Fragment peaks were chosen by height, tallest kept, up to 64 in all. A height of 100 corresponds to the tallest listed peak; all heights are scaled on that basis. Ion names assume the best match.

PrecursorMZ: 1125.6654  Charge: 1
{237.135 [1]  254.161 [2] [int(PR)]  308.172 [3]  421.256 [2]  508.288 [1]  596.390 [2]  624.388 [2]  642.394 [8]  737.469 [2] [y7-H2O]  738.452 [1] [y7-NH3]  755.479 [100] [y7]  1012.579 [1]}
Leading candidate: GVVDPRAISVL [60%]; something unlisted [40%]
Measured neutral mass: 1124.658 Da

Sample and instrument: Source species: Homo sapiens. Measurement was carried out with no protease digestion. These spectra were measured on Orbitrap Fusion.